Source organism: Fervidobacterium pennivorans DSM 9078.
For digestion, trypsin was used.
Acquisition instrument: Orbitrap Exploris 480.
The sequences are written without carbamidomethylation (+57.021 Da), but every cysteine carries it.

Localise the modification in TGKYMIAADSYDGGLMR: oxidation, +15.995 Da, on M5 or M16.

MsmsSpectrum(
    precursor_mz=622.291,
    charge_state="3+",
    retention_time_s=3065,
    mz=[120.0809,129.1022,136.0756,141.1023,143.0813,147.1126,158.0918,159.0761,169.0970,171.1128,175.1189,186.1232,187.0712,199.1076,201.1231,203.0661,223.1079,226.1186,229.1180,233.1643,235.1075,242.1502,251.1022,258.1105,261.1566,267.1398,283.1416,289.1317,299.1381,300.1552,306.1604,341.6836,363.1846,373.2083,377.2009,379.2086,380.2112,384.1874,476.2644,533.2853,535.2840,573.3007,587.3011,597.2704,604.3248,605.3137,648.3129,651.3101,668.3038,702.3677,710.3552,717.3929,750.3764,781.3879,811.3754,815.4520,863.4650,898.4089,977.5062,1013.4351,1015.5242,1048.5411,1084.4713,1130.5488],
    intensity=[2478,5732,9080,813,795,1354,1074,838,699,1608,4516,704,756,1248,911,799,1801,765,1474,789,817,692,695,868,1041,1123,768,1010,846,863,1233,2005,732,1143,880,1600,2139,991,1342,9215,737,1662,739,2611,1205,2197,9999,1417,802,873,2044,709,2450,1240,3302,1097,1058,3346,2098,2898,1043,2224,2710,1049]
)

Site assignment: M5 (TGKYM(ox)IAADSYDGGLMR). M5, not M16, is consistent with y5 at 533.2853, y6 at 648.3129 and y8 at 898.4089.

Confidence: 0.99
Peak annotations:
- 136.08: imm. Y
- 143.08: int AA
- 158.09: y1-NH3
- 159.08: b2
- 171.11: int GL
- 175.12: y1
- 186.12: int GK
- 187.07: int AD
- 203.07: int DS
- 223.11: int SY-CO
- 251.10: int SY
- 258.11: int AAD
- 289.13: y2-NH3
- 299.14: b5(2+)
- 306.16: y2
- 476.26: y4
- 533.29: y5
- 597.27: b5
- 648.31: y6
- 710.36: b6
- 717.39: b7-CH4SO
- 781.39: b7
- 811.38: y7
- 898.41: y8
- 1013.44: y9
- 1084.47: y10
Apparently also in the isolation window: IDAEIIDTPEK [z=2] - y1 147.11, b2 229.12, b3 300.16, y3 373.21, y6 702.37, y7 815.45, y9 1015.52, y10 1130.55